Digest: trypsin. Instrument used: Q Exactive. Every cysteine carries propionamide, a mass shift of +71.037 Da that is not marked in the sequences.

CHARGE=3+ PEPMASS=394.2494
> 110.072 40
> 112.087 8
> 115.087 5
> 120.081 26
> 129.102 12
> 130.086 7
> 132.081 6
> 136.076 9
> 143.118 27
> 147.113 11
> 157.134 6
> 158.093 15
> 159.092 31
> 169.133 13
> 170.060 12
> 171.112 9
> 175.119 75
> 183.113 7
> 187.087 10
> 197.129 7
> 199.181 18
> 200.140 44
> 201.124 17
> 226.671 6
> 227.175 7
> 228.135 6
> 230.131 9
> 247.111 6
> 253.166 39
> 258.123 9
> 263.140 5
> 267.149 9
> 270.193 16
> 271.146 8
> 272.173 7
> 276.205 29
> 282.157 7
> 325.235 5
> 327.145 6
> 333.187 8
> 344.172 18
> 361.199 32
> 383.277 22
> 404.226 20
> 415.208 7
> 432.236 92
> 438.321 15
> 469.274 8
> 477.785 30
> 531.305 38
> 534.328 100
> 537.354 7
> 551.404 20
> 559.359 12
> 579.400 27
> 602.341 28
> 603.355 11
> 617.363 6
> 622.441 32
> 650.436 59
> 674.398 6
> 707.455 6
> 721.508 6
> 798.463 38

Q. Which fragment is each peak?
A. 534.328: y9 2+, 432.236: y3, 175.119: y1, 650.436: b6, 798.463: y7, 531.305: y4, 361.199: y2, 622.441: a6, 159.092: imm. W, 477.785: y8 2+, 602.341: y5, 579.400: b5, 143.118: int VA-CO, 383.277: b3, 551.404: a5, 344.172: y2-NH3, 199.181: a2, 270.193: int LR, 158.093: y1-NH3, 169.133: int PV-CO, 258.123: int AW, 171.112: int VA, 230.131: int AW-CO, 469.274: y8-NH3 2+, 112.087: imm. R-NH3, 197.129: int PV, 415.208: y3-NH3, 227.175: b2

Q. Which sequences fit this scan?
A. ILRPVAVAWR, 99%